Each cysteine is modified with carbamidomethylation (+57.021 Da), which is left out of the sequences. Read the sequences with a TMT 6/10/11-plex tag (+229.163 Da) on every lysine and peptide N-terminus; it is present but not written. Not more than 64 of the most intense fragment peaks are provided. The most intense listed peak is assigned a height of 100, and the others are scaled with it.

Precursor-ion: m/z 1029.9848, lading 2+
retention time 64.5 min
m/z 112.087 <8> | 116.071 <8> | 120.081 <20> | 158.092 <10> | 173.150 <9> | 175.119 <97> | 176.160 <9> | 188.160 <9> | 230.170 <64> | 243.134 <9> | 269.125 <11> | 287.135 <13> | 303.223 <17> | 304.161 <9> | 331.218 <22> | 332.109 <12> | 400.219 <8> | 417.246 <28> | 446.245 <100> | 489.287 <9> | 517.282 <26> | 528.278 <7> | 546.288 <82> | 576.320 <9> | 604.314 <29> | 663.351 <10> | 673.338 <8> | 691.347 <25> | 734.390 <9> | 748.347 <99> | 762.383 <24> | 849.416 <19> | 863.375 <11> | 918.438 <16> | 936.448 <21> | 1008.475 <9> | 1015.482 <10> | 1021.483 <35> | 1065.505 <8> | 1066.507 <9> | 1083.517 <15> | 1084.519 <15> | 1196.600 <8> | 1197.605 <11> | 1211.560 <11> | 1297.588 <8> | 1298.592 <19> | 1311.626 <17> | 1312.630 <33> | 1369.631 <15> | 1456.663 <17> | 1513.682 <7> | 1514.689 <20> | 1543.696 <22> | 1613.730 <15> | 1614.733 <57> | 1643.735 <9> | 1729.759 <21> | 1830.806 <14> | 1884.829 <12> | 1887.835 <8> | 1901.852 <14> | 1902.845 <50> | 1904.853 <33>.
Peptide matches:
- TDASSASSFLDSDELER (prob. 99%)
Elemental formula: C82[13C]4H136N21[15N]O36
Calculated mass: 2057.9592 Da
Bonds covered: 15 of 16
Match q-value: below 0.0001
Order not shown by the fragments: S12-D13
Annotation:
446.245,b2
748.347,y6
175.119,y1
546.288,y4
230.170,whole tag
1021.483,precursor-NH3++
604.314,b4
417.246,y3
517.282,b3
691.347,b5
762.383,b6
331.218,b1
936.448,b8
120.081,Imm-F
849.416,b7
303.223,a1
1311.626,b11
918.438,b8-H2O
1084.519,b9 13C
1083.517,b9
1613.730,y15
287.135,y2-NH3
332.109,int(SDE)
1197.605,b10 13C
863.375,y7
158.092,y1-NH3
663.351,a5
304.161,y2
576.320,a4
734.390,a6
243.134,int(EL)
489.287,a3
1066.507,b9-H2O 13C
1065.505,b9-H2O
673.338,b5-H2O
112.087,Imm-R-NH3
400.219,y3-NH3
1196.600,b10
1297.588,y11
1513.682,b13
528.278,y4-H2O

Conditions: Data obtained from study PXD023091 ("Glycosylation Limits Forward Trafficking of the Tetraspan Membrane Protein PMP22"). This one is from Homo sapiens. The sample: strain: HEK293; material: cell lysate; treatment: anti-myc co-immunoprecipitation (PMP22 bait); extract: anti-myc immunoprecipitate; method: TMT 6-plex, MudPIT LC-MS/MS. Cleavage enzyme: trypsin. The fragments were produced by HCD.